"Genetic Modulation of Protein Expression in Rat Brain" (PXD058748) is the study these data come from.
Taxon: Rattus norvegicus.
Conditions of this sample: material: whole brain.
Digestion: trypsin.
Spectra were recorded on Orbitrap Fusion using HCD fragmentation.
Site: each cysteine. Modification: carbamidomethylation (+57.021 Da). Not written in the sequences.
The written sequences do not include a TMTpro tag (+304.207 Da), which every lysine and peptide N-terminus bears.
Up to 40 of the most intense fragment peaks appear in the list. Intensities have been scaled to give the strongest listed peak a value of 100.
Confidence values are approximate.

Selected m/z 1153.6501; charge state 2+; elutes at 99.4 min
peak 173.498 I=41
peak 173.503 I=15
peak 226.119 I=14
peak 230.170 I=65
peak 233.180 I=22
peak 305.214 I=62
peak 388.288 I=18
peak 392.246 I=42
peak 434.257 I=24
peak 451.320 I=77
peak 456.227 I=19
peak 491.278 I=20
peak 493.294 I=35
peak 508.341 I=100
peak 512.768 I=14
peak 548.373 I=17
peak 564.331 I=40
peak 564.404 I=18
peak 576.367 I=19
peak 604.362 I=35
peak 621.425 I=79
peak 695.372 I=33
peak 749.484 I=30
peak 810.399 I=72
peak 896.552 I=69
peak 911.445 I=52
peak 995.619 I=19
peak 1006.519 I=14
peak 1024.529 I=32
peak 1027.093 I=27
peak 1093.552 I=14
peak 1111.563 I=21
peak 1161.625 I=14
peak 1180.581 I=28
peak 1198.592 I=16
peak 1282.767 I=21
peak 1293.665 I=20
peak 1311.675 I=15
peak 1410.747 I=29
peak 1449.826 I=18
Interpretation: STAMDTLSSLVFQLGK
Estimated probability: 99%
Other candidates: none
Elemental formula: C90[13C]14H174N20[15N]4O31S | Error: +0.3 ppm | Explained intensity: 70% | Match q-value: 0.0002 | Species: Rattus norvegicus | Order taken from the database: none
Matched peaks: 508.341: y2; 621.425: y3; 451.320: y1; 810.399: b5; 896.552: y5; 305.214: tag ion; 911.445: b6; 392.246: b1; 564.331: b3; 493.294: b2; 695.372: b4; 1024.529: b7; 749.484: y4; 1410.747: b11; 1180.581: b9-H2O; 1282.767: y9; 1111.563: b8; 1293.665: b10-H2O; 995.619: y6; 1198.592: b9; 1311.675: b10; 1006.519: b7-H2O; 1093.552: b8-H2O